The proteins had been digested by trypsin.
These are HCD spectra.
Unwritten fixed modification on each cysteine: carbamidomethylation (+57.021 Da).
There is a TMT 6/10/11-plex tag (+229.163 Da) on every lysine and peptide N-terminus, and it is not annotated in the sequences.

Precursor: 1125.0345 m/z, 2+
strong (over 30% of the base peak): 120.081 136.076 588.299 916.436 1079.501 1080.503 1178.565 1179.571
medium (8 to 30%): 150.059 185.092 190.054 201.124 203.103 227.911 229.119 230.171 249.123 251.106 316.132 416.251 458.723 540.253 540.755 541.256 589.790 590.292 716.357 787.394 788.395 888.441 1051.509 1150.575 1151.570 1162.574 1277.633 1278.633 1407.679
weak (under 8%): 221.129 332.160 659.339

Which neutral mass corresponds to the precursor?
The expression (m/z − 1.00728) × 2 evaluates to 2248.054 Da.

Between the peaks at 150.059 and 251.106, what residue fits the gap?
The distance between the peaks is 101.047, which fits the residue mass of threonine (T), 101.048.

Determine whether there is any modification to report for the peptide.
Modifications to report: none.

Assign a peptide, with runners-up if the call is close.
WGDAGAEYVVESTGVFTTM 99%

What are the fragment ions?
150.059 [y1], 251.106 [y2], 416.251 [b1], 588.299 [b3], 659.339 [b4], 716.357 [b5], 787.394 [b6], 916.436 [b7], 1079.501 [b8], 1178.565 [b9], 1277.633 [b10], 888.441 [a7], 1051.509 [a8], 1150.575 [a9], 185.092 [int(TT-H2O)], 201.124 [int(VE-CO)], 203.103 [int(TT)], 221.129 [int(FT-CO)], 229.119 [int(VE)], 249.123 [int(FT)], 120.081 [imm. F], 136.076 [imm. Y], 230.171 [whole tag], 1080.503 [b8 isotope], 1151.570 [a9 isotope]

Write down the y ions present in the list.
y1 and y2.

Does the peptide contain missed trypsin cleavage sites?
Missed cleavages: none.

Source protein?
Glyceraldehyde-3-phosphate dehydrogenase (GAPDH, P04406), residues 87 to 105.